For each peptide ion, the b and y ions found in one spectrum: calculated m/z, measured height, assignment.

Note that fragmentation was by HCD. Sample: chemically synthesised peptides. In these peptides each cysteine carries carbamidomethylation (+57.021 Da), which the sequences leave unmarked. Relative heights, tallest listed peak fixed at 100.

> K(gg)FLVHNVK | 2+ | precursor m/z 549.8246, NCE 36
147.113 48 y1
246.181 26 y2
360.224 52 y3
370.216 25 b5^2
390.214 18 b2
427.238 25 b6^2
497.283 100 y4
503.298 31 b3
596.352 53 y5
602.366 23 b4
709.436 87 y6
739.425 16 b5
853.468 13 b6
856.504 61 y7
952.536 5 b7

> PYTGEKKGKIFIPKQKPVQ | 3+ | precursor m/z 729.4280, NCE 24
147.076 18 y1
261.123 11 b2
343.198 6 y3
362.171 6 b3
412.753 19 y7^2
469.295 6 y8^2
495.274 3 b9^2
542.829 3 y9^2
548.235 3 b5
551.816 8 b10^2
599.371 4 y10^2
625.351 8 b11^2
681.893 100 b12^2
755.977 7 y13^2
820.025 3 y14^2
824.499 54 y7
858.496 4 b15^2
913.057 11 y16^2
922.543 10 b16^2
937.583 4 y8
963.580 22 y17^2
1020.604 17 b18^2
1084.651 4 y9
1362.778 7 b12

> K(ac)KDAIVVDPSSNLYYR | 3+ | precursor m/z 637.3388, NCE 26
175.119 3 y1
338.182 7 y2
349.216 11 b6^2
398.750 7 b7^2
456.263 12 b8^2
485.272 2 b4
500.248 100 y8^2
501.246 16 y3
557.762 16 y9^2
598.356 30 b5
614.330 12 y4
697.424 60 b6
728.373 10 y5
796.493 23 b7
815.405 18 y6
902.437 17 y7
911.520 39 b8
999.489 79 y8
1114.516 27 y9
1213.585 7 y10